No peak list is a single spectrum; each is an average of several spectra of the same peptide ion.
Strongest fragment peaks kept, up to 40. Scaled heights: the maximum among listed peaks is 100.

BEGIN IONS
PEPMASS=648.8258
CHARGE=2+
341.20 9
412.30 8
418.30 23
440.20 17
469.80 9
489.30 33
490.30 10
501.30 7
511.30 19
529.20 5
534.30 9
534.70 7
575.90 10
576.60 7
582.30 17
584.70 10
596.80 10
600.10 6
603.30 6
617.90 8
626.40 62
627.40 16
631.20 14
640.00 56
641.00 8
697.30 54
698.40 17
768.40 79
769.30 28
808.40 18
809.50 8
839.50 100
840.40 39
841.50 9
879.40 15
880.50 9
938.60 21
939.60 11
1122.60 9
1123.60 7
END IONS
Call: AGTEVAAAHAGWR, firm, 99%
Modifications: none; Bonds covered: 9 of 12; From protein: Purine nucleoside phosphorylase YfiH (yfiH, P33644)
Fragment annotation: 341.20 = b4-18, 418.30 = y3, 440.20 = b5-18 or b10^2+, 469.80 = y9^2+, 489.30 = y4, 490.30 = y4 iso1, 501.30 = a6, 511.30 = b6-18, 529.20 = b6, 534.30 = y10^2+, 575.90 = y11-18^2+, 582.30 = b7-18, 626.40 = y5, 627.40 = y5 iso1, 640.00 = precursor-18^2+, 697.30 = y6, 698.40 = y6 iso1, 768.40 = y7, 769.30 = y7 iso1, 808.40 = b9, 809.50 = b9 iso1, 839.50 = y8, 840.40 = y8 iso1, 879.40 = b10, 880.50 = b10 iso1, 938.60 = y9, 939.60 = y9 iso1, 1122.60 = b12, 1123.60 = b12 iso1

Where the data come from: Taxon: Escherichia coli. These are CID spectra. Fragments were measured at unit resolution, so match them within 0.5 m/z.